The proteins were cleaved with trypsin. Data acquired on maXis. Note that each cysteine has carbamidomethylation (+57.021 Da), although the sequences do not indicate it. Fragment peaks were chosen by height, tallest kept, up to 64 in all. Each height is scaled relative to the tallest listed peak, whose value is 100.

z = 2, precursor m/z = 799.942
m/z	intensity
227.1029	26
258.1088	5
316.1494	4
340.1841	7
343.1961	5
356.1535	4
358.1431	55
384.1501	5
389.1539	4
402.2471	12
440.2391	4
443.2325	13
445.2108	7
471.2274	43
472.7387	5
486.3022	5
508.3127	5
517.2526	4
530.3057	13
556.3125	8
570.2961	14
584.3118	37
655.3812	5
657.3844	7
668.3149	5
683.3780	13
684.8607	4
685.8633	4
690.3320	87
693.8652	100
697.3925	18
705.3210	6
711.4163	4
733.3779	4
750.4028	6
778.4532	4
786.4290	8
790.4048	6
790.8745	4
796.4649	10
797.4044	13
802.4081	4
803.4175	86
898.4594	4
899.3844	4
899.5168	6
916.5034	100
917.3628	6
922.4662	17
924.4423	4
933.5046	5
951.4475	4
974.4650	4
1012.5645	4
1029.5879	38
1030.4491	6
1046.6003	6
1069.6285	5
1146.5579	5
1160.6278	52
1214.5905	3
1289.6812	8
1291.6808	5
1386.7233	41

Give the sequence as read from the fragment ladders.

The precursor ion (m/z 799.942, charge 2+) has a neutral mass of 1597.869 Da.

y series read C-terminus first; origin at water plus a proton (19.018):
y ion 402.2471: +383.2293 = a gap, not read here
y ion 530.3057: +128.0586 = Q
y ion 690.3320: +160.0263 = C(+57.02)
y ion 803.4175: +113.0855 = L/I
y ion 916.5034: +113.0859 = L/I
y ion 1029.5879: +113.0845 = L/I
y ion 1160.6278: +131.0399 = M
y ion 1289.6812: +129.0534 = E
y ion 1386.7233: +97.0421 = P
Last y -> MH+ (whole peptide): 212.15 = possibly L/I + V (order not shown)

Start at 1.007 (a proton) and follow the b series from the N-terminus:
b ion 570.2961: +569.2888 = a gap, not read here
b ion 683.3780: +113.0819 = L/I
b ion 796.4649: +113.0869 = L/I

Combined: <gap 212.15>PEMLLLCQ<gap 383.2293>. These steps give only the mass of each gap. Mass does not tell L from I, so L stands for either.

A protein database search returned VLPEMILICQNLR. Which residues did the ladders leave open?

212.15 = VL (calculated 212.152)
383.2293 = NLR (calculated 383.228)
The peptide's calculated mass is 1597.868 Da.

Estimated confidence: 99%
Annotation: [(227.1029, "int(PE)"), (340.1841, "int(LPE)"), (358.1431, "int(PEM)"), (402.2471, "y3"), (471.2274, "int(LPEM)"), (530.3057, "y4"), (570.2961, "b5"), (584.3118, "int(PEMIL)"), (655.3812, "a6"), (683.3780, "b6"), (684.8607, "y11-H2O(2+)"), (690.3320, "y5"), (693.8652, "y11(2+)"), (697.3925, "int(PEMILI)"), (750.4028, "y12(2+)"), (778.4532, "b7-H2O"), (796.4649, "b7"), (803.4175, "y6"), (916.5034, "y7"), (1012.5645, "y8-NH3"), (1029.5879, "y8"), (1160.6278, "y9"), (1289.6812, "y10"), (1386.7233, "y11")]